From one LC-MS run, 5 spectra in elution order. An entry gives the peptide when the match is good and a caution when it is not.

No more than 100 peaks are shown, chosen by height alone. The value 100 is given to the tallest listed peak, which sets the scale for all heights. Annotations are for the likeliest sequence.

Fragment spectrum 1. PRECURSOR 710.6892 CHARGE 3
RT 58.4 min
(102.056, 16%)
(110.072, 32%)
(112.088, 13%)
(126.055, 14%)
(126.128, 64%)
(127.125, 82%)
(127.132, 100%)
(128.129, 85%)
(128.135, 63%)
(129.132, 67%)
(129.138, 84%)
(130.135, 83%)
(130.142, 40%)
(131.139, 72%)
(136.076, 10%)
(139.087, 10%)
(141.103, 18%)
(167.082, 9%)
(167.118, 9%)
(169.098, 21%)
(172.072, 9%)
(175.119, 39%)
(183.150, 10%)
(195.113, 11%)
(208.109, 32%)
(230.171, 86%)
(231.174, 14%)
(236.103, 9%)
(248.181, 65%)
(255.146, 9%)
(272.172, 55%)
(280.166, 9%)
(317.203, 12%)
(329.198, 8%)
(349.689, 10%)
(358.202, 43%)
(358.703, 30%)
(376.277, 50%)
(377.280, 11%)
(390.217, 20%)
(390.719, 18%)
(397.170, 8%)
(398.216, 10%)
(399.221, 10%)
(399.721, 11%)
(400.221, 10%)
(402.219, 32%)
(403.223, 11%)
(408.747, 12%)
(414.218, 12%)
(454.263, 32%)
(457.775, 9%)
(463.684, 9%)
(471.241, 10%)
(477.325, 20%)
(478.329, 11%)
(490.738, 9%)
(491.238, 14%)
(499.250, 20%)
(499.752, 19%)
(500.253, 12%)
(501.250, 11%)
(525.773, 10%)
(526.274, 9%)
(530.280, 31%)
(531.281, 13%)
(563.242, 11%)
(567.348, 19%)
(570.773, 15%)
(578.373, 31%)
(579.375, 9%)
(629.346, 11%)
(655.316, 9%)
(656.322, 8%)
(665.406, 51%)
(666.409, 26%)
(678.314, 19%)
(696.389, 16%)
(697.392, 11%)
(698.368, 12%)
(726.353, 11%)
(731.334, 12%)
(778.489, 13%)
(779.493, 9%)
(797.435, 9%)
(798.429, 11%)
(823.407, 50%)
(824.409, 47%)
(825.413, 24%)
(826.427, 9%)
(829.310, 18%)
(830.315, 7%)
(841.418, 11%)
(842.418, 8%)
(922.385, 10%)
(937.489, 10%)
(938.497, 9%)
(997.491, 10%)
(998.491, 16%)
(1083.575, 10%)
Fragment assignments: immonium E = 102.06, immonium H = 110.07, tag reporter = 126.13, tag reporter = 127.13, tag reporter = 127.13, tag reporter = 128.13, tag reporter = 128.14, tag reporter = 129.13, tag reporter = 129.14, tag reporter = 130.14, tag reporter = 130.14, tag reporter = 131.14, intact tag = 230.17, intact tag 13C = 231.17, b1 = 317.20, y1 = 376.28, y1 13C = 377.28, b5-18(2+) = 390.22, b5-18(2+) 13C = 390.72, b2 = 454.26, y2 = 477.33, y2 13C = 478.33, b7(2+) = 501.25, b3 = 567.35, y3 = 578.37, y3 13C = 579.38, y4 = 665.41, y4 13C = 666.41, b4 = 696.39, b4 13C = 697.39, y5 = 778.49, y5 13C = 779.49, b5 = 797.44
Proposed sequence: [TMT6plex]-SHLETM[Oxidation]GSS[Phospho]PLSTTK[TMT6plex]
Estimated confidence: toss-up
Alternative assignments: [TMT6plex]-SHLETM[Oxidation]GS[Phospho]SPLSTTK[TMT6plex] [long shot]; [TMT6plex]-SHLET[Phospho]M[Oxidation]GSSPLSTTK[TMT6plex] [long shot]
Localization is not certain.
Measured neutral mass: 2129.046 Da

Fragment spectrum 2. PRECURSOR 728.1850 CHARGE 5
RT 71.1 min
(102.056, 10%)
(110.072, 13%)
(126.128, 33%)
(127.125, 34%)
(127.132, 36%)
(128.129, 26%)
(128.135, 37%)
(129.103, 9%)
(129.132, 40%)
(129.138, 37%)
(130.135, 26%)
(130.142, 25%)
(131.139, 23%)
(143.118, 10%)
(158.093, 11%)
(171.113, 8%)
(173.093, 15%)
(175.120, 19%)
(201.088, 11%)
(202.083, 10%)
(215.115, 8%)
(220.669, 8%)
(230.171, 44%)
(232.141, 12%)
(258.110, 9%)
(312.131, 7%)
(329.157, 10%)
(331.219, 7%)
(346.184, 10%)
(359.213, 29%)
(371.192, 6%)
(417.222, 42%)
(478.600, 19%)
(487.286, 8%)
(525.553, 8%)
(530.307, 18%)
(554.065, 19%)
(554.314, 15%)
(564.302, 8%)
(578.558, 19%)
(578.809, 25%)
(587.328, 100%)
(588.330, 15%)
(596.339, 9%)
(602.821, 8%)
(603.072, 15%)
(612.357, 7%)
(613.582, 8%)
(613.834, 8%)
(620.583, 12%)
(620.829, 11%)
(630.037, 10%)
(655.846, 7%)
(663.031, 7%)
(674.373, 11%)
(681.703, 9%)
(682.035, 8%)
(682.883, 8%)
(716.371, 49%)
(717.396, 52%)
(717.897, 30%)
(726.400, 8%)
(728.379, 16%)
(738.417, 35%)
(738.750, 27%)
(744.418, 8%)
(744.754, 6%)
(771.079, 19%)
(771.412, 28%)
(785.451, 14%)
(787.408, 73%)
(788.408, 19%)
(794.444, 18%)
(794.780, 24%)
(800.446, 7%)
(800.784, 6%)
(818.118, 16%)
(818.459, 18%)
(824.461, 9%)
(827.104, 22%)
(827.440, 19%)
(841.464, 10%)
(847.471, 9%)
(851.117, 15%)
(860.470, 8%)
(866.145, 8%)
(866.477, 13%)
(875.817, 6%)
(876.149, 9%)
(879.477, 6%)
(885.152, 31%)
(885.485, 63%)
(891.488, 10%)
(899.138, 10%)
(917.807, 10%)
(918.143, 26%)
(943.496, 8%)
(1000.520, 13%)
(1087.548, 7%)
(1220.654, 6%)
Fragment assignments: immonium E = 102.06, immonium H = 110.07, tag reporter = 126.13, tag reporter = 127.13, tag reporter = 127.13, tag reporter = 128.13, tag reporter = 128.14, tag reporter = 129.13, tag reporter = 129.14, tag reporter = 130.14, tag reporter = 130.14, tag reporter = 131.14, internal VA-28 = 143.12, y1-17 = 158.09, internal VA = 171.11, internal AE-28 = 173.09, y1 = 175.12, internal AE = 201.09, internal SGG = 202.08, y2-17 = 215.12, intact tag = 230.17, y2 = 232.14, internal AEG = 258.11, y3-17 = 329.16, a1 = 331.22, y3 = 346.18, b1 = 359.21, internal AEGL = 371.19, y4 = 417.22, y5 = 530.31, y6 = 587.33, y6 13C = 588.33, b4 = 612.36, b8-17(2+) = 674.37, b12(3+) = 681.70, b12(3+) 13C = 682.04, b8(2+) = 682.88, y7 = 716.37, b9-98(2+) = 717.40, b9-98(2+) 13C = 717.90, b16(3+) = 771.08, b16(3+) 13C = 771.41, y8 = 787.41, y8 13C = 788.41, b18(3+) = 827.10, b18(3+) 13C = 827.44, b22(3+) = 917.81, b22(3+) 13C = 918.14, y10 = 943.50, y11 = 1000.52, y12 = 1087.55
Proposed sequence: [TMT6plex]-EPVGHK[TMT6plex]EES[Phospho]PK[TMT6plex]GPGGGPAASGGVAEGLANGR
Estimated confidence: very likely
Alternative assignments: none close
Calculated monoisotopic mass: 3635.8666 Da; Error: +6.1 ppm; Matched intensity: 64%; Measured neutral mass: 3635.889 Da

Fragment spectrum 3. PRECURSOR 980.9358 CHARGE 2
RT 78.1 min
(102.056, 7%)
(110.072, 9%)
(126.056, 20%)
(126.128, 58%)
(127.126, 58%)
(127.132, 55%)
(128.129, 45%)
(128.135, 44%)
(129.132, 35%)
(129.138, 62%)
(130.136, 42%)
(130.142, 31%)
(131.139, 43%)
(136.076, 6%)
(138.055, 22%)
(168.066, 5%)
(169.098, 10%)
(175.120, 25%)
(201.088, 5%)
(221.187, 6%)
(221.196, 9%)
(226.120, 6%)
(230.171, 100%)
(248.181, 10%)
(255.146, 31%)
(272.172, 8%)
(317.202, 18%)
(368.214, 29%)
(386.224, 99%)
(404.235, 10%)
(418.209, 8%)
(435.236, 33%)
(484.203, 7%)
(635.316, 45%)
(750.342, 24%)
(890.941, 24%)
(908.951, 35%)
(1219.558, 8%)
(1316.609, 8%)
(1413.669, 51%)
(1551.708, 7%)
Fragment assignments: immonium E = 102.06, tag reporter = 126.13, tag reporter = 127.13, tag reporter = 127.13, tag reporter = 128.13, tag reporter = 128.14, tag reporter = 129.13, tag reporter = 129.14, tag reporter = 130.14, tag reporter = 130.14, tag reporter = 131.14, immonium Y = 136.08, y1 = 175.12, internal AE = 201.09, intact tag = 230.17, y2-17 = 255.15, y2 = 272.17, b1 = 317.20, b2-98 = 386.22, y3-17 = 418.21, y3 = 435.24, b2 = 484.20, y5 = 635.32, y6 = 750.34, y11-64 = 1219.56, y12-64 = 1316.61, y13-64 = 1413.67
Proposed sequence: [TMT6plex]-SS[Phospho]PPM[Oxidation]LSADDAEYPR
Estimated confidence: likely
Alternative assignments: [TMT6plex]-SSPPM[Oxidation]LS[Phospho]ADDAEYPR [long shot]
Localization is not certain.
Measured neutral mass: 1959.857 Da

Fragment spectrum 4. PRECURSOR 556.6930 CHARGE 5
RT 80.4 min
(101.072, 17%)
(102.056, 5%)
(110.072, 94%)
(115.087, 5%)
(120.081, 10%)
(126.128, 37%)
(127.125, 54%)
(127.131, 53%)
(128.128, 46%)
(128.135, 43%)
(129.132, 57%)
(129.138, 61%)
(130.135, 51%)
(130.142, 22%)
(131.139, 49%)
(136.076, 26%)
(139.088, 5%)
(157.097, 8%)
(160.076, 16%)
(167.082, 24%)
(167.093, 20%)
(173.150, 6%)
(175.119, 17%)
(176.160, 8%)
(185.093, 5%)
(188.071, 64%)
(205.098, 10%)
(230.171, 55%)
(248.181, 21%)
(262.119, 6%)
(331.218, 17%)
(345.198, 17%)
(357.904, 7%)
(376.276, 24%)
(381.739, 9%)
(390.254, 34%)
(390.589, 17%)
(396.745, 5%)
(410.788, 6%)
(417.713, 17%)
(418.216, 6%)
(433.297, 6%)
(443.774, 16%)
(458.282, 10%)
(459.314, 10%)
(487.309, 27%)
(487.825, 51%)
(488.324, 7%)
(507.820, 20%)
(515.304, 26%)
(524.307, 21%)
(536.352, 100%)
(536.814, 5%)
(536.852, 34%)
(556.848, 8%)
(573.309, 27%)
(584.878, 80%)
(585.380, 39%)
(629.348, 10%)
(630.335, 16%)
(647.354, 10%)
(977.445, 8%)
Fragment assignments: immonium Q = 101.07, immonium H = 110.07, tag reporter = 126.13, tag reporter = 127.13, tag reporter = 127.13, tag reporter = 128.13, tag reporter = 128.14, tag reporter = 129.13, tag reporter = 129.14, tag reporter = 130.14, tag reporter = 130.14, tag reporter = 131.14, immonium Y = 136.08, internal PS-28 = 157.10, internal PS-18 = 167.08, internal PS = 185.09, intact tag = 230.17, b1 = 345.20, y6(3+) = 357.90, y1 = 376.28, y7(3+) = 390.25, y7(3+) 13C = 390.59, y3(2+) = 410.79, b2 = 458.28, y4(2+) = 459.31, y5(2+) = 487.83, y5(2+) 13C = 488.32, y6(2+) = 536.35, y6(2+) 13C = 536.85, b3 = 573.31, y7(2+) = 584.88, y7(2+) 13C = 585.38, b4 = 630.34, b7-98 = 977.45
Proposed sequence: [TMT6plex]-DLDGS[Phospho]YDQLTGHPPGPSK[TMT6plex]K[TMT6plex]
Estimated confidence: very likely
Alternative assignments: [TMT6plex]-DLDGSY[Phospho]DQLTGHPPGPSK[TMT6plex]K[TMT6plex] [long shot]; [TMT6plex]-DLDGSYDQLT[Phospho]GHPPGPSK[TMT6plex]K[TMT6plex] [long shot]
Localization is not certain.
Calculated monoisotopic mass: 2778.4198 Da; Error: +3.2 ppm; Matched intensity: 75%; Measured neutral mass: 2778.429 Da

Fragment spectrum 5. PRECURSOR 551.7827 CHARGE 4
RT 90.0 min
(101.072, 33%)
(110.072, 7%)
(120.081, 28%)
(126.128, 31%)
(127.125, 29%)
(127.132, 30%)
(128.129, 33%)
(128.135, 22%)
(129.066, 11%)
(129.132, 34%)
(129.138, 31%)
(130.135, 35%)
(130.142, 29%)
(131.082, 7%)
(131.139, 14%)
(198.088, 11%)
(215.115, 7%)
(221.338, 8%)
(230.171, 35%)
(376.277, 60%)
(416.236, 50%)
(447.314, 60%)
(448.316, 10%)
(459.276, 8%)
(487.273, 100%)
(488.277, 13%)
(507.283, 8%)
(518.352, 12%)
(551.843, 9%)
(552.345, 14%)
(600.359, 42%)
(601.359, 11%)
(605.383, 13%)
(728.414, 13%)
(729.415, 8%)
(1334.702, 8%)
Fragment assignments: immonium Q = 101.07, immonium F = 120.08, tag reporter = 126.13, tag reporter = 127.13, tag reporter = 127.13, tag reporter = 128.13, tag reporter = 128.14, internal AG = 129.07, tag reporter = 129.13, tag reporter = 129.14, tag reporter = 130.14, tag reporter = 130.14, tag reporter = 131.14, intact tag = 230.17, y1 = 376.28, b2 = 416.24, y2 = 447.31, y2 13C = 448.32, a3 = 459.28, b3 = 487.27, b3 13C = 488.28, y3 = 518.35, b4 = 600.36, b4 13C = 601.36, y4 = 605.38, b5 = 728.41, b5 13C = 729.42
Proposed sequence: [TMT6plex]-ADALQAGAS[Phospho]QFETSAAK[TMT6plex]
Estimated confidence: likely
Alternative assignments: [TMT6plex]-ADALQAGASQFET[Phospho]SAAK[TMT6plex] [long shot]
Localization is not certain.
Measured neutral mass: 2203.102 Da

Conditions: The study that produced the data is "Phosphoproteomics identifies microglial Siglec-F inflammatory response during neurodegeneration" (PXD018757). The sample comes from Mus musculus. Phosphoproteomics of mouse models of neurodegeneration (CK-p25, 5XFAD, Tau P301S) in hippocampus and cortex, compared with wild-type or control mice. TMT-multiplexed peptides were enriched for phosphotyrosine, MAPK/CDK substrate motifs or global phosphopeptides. Experimental condition: method: TMT labelled, phosphopeptide enrichment, LC-MS/MS. The protein sample was treated with trypsin for digestion. How were the ions fragmented? By HCD.